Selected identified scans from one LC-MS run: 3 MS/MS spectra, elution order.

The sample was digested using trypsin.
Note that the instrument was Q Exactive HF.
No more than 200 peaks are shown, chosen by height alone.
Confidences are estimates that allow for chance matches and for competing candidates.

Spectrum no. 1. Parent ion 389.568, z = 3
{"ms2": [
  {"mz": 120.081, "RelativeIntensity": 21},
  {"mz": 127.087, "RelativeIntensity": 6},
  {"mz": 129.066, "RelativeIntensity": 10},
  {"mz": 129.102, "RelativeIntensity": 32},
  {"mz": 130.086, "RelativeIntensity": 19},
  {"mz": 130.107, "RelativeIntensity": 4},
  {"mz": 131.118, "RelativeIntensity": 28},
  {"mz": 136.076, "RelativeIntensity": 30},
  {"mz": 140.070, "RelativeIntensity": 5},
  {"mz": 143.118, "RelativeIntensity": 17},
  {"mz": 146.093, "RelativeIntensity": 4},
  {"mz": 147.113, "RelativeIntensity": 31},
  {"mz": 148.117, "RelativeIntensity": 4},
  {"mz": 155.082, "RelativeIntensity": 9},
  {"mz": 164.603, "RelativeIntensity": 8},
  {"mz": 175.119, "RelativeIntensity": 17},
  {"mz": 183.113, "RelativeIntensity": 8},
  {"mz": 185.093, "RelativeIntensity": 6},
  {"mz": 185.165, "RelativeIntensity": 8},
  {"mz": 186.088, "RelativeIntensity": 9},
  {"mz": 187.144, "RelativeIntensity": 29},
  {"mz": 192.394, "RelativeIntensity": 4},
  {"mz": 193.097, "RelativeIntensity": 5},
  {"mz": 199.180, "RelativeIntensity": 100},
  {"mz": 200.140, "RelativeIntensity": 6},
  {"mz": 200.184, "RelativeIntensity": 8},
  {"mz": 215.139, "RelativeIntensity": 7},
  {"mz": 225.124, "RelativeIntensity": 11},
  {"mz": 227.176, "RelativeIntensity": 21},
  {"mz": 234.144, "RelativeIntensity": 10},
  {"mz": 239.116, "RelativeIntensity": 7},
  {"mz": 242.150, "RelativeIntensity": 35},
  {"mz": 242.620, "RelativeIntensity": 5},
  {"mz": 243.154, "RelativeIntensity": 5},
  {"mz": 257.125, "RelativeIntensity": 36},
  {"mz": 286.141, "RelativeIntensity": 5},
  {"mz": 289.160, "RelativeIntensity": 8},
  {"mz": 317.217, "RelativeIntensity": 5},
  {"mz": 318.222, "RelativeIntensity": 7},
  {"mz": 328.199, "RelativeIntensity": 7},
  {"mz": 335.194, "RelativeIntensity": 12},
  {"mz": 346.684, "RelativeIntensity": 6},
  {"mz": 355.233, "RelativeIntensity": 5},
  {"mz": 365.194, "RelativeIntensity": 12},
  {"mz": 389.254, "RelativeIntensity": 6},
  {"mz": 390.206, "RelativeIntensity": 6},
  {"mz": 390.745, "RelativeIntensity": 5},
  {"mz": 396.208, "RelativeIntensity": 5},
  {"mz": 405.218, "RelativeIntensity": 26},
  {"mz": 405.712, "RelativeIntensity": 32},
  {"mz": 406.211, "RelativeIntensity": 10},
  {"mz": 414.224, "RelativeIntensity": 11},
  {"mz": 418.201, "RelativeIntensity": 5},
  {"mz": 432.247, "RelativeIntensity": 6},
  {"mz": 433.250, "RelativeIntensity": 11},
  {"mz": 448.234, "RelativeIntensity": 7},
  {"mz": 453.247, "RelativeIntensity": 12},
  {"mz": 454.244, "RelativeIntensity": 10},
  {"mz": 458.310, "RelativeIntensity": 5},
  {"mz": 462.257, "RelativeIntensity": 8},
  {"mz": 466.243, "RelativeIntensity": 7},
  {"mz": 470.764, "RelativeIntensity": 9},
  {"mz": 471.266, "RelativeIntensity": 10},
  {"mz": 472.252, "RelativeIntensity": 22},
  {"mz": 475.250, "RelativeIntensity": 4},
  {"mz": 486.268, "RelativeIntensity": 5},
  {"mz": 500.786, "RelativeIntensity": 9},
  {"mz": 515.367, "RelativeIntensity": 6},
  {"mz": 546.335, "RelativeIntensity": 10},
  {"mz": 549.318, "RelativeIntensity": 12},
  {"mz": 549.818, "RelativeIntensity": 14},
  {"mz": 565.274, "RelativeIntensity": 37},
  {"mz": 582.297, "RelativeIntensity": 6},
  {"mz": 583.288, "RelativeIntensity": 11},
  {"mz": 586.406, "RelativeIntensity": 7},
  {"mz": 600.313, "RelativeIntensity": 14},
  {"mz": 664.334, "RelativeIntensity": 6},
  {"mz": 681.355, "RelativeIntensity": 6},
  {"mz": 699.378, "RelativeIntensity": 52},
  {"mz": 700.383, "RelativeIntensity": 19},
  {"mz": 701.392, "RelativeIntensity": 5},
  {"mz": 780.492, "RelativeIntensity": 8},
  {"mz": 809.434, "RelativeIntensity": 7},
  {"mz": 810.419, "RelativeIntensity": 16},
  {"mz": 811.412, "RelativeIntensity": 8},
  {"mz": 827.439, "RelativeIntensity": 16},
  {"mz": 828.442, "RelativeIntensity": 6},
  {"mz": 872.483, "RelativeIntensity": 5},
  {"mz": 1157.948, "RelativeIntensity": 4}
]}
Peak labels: [(147.113, "y(1) +K"), (234.144, "y(2) +S"), (335.194, "y(3) +T"), (472.252, "y(4) +H"), (600.313, "y(5) +Q"), (699.378, "y(6) +V"), (827.439, "y(7) +Q"), (414.224, "y(7) 2+"), (470.764, "y(8) 2+ +L"), (227.176, "b(2) +LL"), (129.102, "y(1)-H2O"), (130.086, "y(1)-NH3"), (454.244, "y(4)-H2O"), (582.297, "y(5)-H2O"), (583.288, "y(5)-NH3"), (809.434, "y(7)-H2O"), (810.419, "y(7)-NH3"), (405.218, "y(7)-H2O 2+"), (405.712, "y(7)-NH3 2+"), (462.257, "y(8)-NH3 2+"), (199.180, "a(2)"), (239.116, "HT internal"), (242.150, "LQ internal"), (355.233, "LLQ internal"), (365.194, "VQH internal"), (466.243, "VQHT internal"), (130.107, "y(1)-H2O iso1"), (148.117, "y(1) iso1"), (200.184, "a(2) iso1"), (243.154, "LQ internal iso1"), (406.211, "y(7)-NH3 2+ iso1"), (471.266, "y(8) 2+ iso1"), (700.383, "y(6) iso1"), (701.392, "y(6) iso2"), (828.442, "y(7) iso1")]
Possible sequences:
* LLLQVQHTSK (confidence 99%)
Calculated monoisotopic mass: 1165.6819 Da

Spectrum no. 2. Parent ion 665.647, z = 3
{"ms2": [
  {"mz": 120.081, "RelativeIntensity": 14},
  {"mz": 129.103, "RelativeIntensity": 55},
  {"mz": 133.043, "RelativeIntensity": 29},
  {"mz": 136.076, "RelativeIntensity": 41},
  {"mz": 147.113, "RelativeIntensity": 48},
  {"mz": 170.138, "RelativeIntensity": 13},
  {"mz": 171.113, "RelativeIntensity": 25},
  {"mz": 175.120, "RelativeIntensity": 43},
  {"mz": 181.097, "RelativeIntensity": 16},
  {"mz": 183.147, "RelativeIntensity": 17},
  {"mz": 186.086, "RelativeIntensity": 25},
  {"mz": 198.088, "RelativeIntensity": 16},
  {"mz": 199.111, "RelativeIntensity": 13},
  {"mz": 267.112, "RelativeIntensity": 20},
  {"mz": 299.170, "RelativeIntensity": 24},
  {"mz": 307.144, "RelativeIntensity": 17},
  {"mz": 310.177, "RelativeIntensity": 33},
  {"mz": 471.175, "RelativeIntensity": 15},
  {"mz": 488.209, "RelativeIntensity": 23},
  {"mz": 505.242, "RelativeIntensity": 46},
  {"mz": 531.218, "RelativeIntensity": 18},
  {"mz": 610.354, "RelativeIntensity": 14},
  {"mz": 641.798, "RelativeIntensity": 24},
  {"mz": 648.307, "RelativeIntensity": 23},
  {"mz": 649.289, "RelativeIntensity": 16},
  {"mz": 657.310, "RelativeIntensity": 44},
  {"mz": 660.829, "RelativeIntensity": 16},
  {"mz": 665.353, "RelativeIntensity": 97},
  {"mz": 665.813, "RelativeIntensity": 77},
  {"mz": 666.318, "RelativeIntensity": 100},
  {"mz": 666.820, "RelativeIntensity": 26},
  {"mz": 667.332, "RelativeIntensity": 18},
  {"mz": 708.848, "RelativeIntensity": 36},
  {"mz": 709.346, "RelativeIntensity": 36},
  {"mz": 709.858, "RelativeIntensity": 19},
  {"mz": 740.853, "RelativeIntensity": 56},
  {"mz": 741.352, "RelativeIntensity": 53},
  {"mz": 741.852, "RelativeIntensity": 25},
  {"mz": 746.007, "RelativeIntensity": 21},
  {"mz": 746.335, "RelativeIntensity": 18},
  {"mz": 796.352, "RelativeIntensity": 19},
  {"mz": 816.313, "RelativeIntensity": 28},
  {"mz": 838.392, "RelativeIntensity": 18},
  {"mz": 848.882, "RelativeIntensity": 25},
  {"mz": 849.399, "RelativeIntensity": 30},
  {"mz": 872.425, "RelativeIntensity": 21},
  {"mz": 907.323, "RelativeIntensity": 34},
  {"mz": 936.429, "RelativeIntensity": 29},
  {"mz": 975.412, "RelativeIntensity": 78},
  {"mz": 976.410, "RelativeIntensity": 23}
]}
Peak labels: [(147.113, "y(1) +K"), (310.177, "y(2) +Y"), (936.429, "y(7)"), (641.798, "y(10) 2+ +AFQ"), (740.853, "y(12) 2+ +PT"), (848.882, "y(14) 2+ +SE"), (171.113, "b(2) +LG"), (299.170, "b(3) +Q"), (129.103, "y(1)-H2O"), (872.425, "y(7)-CH4SO"), (708.848, "y(12)-CH4SO 2+"), (796.352, "y(13)-H2O 2+"), (120.081, "imm F"), (136.076, "imm Y"), (709.346, "y(12)-CH4SO 2+ iso1"), (741.352, "y(12) 2+ iso1"), (741.852, "y(12) 2+ iso2")]
Possible sequences:
* LGQSEPTAFQHQM[Oxidation]DVYK (confidence 90%)
Calculated monoisotopic mass: 1993.9204 Da

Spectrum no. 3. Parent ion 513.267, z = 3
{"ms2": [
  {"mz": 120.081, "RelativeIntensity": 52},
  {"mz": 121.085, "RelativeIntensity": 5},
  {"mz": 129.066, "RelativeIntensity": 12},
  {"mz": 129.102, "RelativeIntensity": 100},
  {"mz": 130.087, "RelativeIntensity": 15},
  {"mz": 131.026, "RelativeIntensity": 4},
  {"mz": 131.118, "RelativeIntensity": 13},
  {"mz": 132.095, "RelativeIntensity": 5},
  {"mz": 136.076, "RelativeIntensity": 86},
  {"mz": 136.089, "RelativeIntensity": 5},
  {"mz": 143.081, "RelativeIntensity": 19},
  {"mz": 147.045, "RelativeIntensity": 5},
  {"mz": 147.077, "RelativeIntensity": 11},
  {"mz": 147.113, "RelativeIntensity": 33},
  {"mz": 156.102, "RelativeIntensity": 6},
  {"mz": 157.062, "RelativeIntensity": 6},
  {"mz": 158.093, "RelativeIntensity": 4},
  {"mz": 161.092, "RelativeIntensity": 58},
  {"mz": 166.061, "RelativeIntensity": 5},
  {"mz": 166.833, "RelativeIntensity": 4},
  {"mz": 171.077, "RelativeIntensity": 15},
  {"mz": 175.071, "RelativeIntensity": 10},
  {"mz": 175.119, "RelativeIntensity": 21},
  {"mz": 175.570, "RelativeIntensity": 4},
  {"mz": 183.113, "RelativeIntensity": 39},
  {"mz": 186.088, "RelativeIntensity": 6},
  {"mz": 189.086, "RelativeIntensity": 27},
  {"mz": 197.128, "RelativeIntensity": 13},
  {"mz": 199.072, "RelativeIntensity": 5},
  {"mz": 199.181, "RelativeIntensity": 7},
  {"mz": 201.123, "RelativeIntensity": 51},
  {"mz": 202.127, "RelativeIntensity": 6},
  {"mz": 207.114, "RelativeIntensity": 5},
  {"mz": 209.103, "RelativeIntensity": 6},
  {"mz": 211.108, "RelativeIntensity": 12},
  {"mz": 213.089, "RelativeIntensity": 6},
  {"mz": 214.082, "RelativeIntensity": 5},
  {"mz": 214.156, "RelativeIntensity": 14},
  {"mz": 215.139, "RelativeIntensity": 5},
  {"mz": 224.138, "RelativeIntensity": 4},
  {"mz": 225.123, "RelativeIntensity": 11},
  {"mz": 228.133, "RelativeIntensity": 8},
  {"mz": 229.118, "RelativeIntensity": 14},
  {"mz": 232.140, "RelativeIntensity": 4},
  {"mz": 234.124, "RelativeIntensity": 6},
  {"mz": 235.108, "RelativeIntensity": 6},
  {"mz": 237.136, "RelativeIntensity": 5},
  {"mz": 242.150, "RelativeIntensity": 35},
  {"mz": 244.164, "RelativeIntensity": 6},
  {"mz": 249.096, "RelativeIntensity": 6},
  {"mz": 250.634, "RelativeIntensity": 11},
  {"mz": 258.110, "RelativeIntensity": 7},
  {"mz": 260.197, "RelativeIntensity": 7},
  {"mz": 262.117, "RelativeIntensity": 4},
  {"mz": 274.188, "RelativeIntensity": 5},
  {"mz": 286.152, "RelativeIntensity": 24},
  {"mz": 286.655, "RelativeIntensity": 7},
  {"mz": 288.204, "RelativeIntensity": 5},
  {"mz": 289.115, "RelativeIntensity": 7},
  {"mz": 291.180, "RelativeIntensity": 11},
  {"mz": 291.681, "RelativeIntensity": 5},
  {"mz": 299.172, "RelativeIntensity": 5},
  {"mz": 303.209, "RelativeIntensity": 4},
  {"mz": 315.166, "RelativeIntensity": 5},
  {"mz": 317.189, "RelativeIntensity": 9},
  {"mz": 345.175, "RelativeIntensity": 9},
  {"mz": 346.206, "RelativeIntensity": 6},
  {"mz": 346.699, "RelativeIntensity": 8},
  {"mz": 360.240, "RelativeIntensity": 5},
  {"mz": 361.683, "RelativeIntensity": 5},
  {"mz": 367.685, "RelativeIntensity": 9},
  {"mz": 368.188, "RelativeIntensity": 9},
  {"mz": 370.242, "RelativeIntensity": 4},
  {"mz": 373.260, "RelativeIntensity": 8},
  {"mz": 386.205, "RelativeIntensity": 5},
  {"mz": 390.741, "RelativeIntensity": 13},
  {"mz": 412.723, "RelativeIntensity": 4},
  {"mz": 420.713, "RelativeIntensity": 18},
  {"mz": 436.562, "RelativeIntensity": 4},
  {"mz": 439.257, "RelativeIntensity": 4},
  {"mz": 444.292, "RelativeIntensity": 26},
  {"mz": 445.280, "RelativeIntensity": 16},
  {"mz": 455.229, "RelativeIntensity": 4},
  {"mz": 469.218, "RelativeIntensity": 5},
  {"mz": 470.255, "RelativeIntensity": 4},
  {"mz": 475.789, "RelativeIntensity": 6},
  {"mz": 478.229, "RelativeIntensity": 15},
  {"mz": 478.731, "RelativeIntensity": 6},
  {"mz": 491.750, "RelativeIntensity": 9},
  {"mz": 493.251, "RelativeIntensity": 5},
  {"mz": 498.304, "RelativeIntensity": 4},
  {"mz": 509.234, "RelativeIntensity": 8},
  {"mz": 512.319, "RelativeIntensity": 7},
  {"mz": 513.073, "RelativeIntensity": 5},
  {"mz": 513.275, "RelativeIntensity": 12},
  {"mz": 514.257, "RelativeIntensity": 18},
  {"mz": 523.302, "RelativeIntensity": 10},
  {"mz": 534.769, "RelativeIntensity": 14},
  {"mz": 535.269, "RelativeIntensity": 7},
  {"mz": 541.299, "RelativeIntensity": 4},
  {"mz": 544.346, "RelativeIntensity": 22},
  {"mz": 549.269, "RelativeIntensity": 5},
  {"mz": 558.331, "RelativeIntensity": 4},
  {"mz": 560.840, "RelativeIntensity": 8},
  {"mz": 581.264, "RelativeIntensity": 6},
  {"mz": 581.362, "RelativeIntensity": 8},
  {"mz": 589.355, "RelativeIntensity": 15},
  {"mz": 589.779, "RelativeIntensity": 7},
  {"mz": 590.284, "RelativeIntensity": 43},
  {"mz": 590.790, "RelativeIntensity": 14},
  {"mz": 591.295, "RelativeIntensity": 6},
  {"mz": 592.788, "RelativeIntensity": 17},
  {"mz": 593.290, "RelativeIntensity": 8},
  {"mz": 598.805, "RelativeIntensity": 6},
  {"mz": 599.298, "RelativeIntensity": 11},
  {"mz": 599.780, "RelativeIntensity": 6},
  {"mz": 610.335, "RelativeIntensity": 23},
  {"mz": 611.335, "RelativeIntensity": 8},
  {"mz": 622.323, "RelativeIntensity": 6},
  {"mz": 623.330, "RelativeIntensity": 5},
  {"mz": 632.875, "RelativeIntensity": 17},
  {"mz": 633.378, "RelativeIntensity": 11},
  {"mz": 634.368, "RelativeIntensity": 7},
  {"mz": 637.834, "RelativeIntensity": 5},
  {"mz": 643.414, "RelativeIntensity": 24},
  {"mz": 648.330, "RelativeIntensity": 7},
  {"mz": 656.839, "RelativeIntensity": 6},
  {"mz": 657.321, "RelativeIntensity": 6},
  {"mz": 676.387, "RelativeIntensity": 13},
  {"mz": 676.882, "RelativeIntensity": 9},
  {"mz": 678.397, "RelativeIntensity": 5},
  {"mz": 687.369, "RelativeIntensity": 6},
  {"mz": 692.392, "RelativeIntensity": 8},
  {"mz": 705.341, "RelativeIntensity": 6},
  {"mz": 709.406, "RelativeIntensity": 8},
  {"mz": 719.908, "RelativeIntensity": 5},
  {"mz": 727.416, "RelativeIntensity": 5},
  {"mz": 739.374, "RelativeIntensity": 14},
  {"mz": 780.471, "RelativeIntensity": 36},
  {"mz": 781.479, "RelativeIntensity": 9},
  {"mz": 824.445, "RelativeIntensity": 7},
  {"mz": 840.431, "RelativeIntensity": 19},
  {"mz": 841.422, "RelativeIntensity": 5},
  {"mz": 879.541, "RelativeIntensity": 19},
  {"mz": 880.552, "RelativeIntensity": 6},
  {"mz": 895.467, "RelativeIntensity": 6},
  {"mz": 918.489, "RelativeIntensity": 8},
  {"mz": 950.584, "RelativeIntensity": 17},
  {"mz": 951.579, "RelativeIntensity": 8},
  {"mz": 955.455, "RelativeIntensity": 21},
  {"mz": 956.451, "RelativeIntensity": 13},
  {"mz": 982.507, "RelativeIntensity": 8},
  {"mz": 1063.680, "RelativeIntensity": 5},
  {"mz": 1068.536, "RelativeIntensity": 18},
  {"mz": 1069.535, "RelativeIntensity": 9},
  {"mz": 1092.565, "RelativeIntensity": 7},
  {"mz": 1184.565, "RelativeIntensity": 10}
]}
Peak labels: [(147.113, "y(1) +K"), (360.240, "y(3) +GR"), (523.302, "y(4) +Y"), (610.335, "y(5) +S"), (739.374, "y(6) +E"), (840.431, "y(7) +T"), (420.713, "y(7) 2+"), (955.455, "y(8) +D"), (478.229, "y(8) 2+"), (1068.536, "y(9) +L"), (534.769, "y(9) 2+"), (598.805, "y(10) 2+ +Q"), (229.118, "b(2) +EV"), (470.255, "b(4) +LQ"), (129.102, "y(1)-H2O"), (130.087, "y(1)-NH3"), (361.683, "y(6)-NH3 2+"), (469.218, "y(8)-H2O 2+"), (590.284, "y(10)-NH3 2+"), (211.108, "b(2)-H2O"), (201.123, "a(2)"), (136.076, "imm Y"), (202.127, "a(2) iso1"), (478.731, "y(8) 2+ iso1"), (535.269, "y(9) 2+ iso1"), (590.790, "y(10)-NH3 2+ iso1"), (591.295, "y(10)-NH3 2+ iso2"), (611.335, "y(5) iso1"), (956.451, "y(8) iso1"), (1069.535, "y(9) iso1")]
Possible sequences:
* EVLQLDTESYGRK (confidence 99%)
Calculated monoisotopic mass: 1536.7784 Da